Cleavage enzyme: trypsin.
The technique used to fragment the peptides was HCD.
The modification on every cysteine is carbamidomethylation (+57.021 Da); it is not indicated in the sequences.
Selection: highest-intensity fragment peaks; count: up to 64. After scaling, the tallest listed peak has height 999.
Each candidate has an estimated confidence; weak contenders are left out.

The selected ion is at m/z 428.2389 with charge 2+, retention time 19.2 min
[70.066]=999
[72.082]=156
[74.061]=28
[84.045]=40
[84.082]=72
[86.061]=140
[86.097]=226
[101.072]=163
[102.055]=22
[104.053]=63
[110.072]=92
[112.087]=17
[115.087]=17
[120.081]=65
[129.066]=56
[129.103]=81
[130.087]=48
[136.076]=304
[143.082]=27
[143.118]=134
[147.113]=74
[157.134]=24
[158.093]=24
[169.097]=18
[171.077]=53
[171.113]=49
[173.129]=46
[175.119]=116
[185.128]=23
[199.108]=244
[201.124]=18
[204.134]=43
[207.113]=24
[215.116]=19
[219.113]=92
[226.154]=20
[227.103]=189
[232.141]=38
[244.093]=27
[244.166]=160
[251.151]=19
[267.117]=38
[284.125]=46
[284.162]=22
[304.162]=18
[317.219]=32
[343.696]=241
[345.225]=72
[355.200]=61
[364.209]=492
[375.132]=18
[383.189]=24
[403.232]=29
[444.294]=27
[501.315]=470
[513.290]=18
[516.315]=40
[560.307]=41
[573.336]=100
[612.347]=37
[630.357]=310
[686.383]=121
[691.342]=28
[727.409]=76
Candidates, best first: {"GAPEGVLGR": "99%"}
Elemental formula: C36H62N12O12
Calculated mass: 854.4610 Da
Bonds covered: 7 of 8
Residues the ladder does not order: G1-A2
Labelled peaks:
70.07  immonium P
72.08  immonium V
84.05  immonium E-H2O
86.10  immonium L/I
101.07  a2
102.06  immonium E
112.09  immonium R-NH3
129.07  b2
143.12  int(LG-CO)
158.09  y1-NH3
169.10  int(AP)
171.11  int(LG)
175.12  y1
199.11  int(PE-CO)
215.12  y2-NH3
227.10  int(PE)
232.14  y2
284.13  int(PEG)
345.23  y3
355.20  y7-H2O 2+
364.21  y7 2+
444.29  y4
501.32  y5
612.35  y6-H2O
630.36  y6
727.41  y7